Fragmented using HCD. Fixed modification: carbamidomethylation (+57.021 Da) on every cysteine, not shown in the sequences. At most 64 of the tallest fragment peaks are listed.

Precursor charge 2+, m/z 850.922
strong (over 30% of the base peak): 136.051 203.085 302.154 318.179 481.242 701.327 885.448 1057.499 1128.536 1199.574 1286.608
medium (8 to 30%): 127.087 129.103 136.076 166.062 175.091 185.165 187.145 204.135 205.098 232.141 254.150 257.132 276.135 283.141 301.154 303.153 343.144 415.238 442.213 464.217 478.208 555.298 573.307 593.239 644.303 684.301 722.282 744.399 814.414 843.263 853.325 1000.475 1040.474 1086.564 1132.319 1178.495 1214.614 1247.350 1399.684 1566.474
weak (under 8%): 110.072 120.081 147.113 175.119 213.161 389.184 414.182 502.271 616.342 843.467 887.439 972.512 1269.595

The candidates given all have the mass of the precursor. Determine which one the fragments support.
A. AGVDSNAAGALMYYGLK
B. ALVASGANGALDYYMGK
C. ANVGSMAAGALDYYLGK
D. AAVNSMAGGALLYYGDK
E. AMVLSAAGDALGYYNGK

E

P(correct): 0.99
Identified fragments:
129.103: y1-H2O
136.076: Y immonium
147.113: y1
175.091: a2
185.165: int(VL-CO)
203.085: b2
204.135: y2
213.161: int(VL)
301.154: y3-NH3
302.154: b3
318.179: y3
415.238: b4
464.217: y4-NH3
481.242: y4
502.271: b5
555.298: b6-H2O
573.307: b6
644.303: y5
684.301: y6-NH3
701.327: y6
814.414: y7
885.448: y8
887.439: b10
1000.475: y9
1040.474: y10-NH3
1057.499: y10
1128.536: y11
1199.574: y12
1286.608: y13
1399.684: y14